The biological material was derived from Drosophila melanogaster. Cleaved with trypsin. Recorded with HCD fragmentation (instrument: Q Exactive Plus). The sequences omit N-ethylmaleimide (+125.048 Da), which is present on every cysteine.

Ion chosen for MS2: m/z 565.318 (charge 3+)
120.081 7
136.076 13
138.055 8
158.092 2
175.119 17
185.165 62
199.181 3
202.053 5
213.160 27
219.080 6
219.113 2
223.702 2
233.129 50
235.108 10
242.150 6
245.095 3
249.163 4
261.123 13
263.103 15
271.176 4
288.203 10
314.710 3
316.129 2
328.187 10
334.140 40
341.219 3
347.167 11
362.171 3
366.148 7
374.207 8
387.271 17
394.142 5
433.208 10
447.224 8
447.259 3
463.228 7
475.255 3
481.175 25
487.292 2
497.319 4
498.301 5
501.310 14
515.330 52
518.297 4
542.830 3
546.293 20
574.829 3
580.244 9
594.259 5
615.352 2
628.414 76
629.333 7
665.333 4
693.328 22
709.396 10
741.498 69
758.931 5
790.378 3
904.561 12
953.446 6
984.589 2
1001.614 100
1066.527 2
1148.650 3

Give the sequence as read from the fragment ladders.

Precursor record: m/z 565.318 | charge 3+ | neutral mass 1692.932 Da.

y series, read from the C-terminus, beginning at water plus a proton (19.018):
y1 175.119: +156.101 = R
y2 288.203: +113.084 = L/I
y3 387.271: +99.068 = V
y4 515.330: +128.059 = Q
y5 628.414: +113.084 = L/I
y6 741.498: +113.084 = L/I
y7 904.561: +163.063 = Y
y8 1001.614: +97.053 = P
y9 1148.650: +147.036 = M(+15.99)
MH+ - last y ion: 545.29 = a gap, left open

b ladder as read from the N-terminus, with a proton (1.007) as the base:
b2 213.160: +212.153 = a gap that fits L/I + V (order open)
b3 328.187: +115.027 = D
b4 475.255: +147.068 = F
b5 546.293: +71.038 = A
b6 693.328: +147.035 = M(+15.99)
b7 790.378: +97.050 = P
b8 953.446: +163.068 = Y
b9 1066.527: +113.081 = L/I

From these steps alone: <gap 212.153>DFAM(+15.99)PYLLQVLR. L = Leu or Ile.

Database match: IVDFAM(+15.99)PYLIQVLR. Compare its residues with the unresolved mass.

IV accounts for the 212.153 gap (calc. 212.152).
Calculated mass 1692.927 Da; observed 1692.932 Da.

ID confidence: confident
Interpreted peaks: 175.119 [y1 +R], 288.203 [y2 +L], 387.271 [y3 +V], 515.330 [y4 +Q], 628.414 [y5 +I], 314.710 [y5^2], 741.498 [y6 +L], 904.561 [y7 +Y], 1001.614 [y8 +P], 501.310 [y8^2], 1148.650 [y9 +M(+15.99)], 574.829 [y9^2], 213.160 [b2 +IV], 328.187 [b3 +D], 475.255 [b4 +F], 546.293 [b5 +A], 693.328 [b6 +M(+15.99)], 790.378 [b7 +P], 953.446 [b8 +Y], 1066.527 [b9 +L], 158.092 [y1-17], 271.176 [y2-17], 497.319 [y4-18], 498.301 [y4-17], 984.589 [y8-17], 542.830 [y9-64^2], 629.333 [b6-64], 185.165 [a2], 447.259 [a4], 518.297 [a5], 665.333 [a6], 219.080 [AM(+15.99) internal], 219.113 [FA internal], 233.129 [PY-28 internal], 235.108 [DF-28 internal], 242.150 [IQ internal], 245.095 [M(+15.99)P internal], 261.123 [PY internal], 263.103 [DF internal], 334.140 [DFA internal], 341.219 [IQV internal], 362.171 [VDF internal], 366.148 [FAM(+15.99) internal], 374.207 [PYL internal], 433.208 [VDFA internal], 481.175 [DFAM(+15.99) internal], 487.292 [PYLI internal], 615.352 [PYLIQ internal], 120.081 [F immonium], 136.076 [Y immonium]